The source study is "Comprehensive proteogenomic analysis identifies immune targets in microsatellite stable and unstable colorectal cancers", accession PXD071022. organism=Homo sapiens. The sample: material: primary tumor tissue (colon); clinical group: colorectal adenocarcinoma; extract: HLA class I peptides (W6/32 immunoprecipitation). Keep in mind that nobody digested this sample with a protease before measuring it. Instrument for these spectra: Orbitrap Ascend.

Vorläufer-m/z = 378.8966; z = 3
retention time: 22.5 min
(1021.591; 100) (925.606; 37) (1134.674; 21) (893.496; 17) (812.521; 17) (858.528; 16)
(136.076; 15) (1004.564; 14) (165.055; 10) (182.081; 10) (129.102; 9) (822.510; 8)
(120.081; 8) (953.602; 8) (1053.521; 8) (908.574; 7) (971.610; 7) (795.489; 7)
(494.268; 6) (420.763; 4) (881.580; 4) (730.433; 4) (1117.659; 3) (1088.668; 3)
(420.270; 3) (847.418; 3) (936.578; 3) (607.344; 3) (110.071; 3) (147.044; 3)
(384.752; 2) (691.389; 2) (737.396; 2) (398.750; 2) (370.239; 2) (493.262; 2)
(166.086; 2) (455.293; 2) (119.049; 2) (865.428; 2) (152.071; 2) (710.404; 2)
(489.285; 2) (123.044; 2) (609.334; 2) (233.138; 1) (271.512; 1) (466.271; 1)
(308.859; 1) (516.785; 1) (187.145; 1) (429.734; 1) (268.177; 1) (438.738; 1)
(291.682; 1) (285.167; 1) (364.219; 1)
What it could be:
#1 LKRQGRTLY - 0.99
Modifications: none | Formula: C50H87N17O13 | Theoretical neutral mass: 1133.6669 Da | Matched intensity: 61% | Backbone bonds with an ion: 7 of 8 | Species: Homo sapiens | Precursor neutral mass: 1133.668 Da | Order not shown by the fragments: G5-R6
Peaks accounted for: {"136.08": "imm Y", "182.08": "y1", "285.17": "int. RQ", "370.24": "b6++", "420.76": "b7++", "438.74": "y7-NH3++", "609.33": "y5", "737.40": "y6", "822.51": "b7-H2O", "893.50": "y7", "925.61": "a8", "936.58": "b8-NH3", "953.60": "b8", "1004.56": "y8-NH3", "1021.59": "y8", "1134.67": "parent"}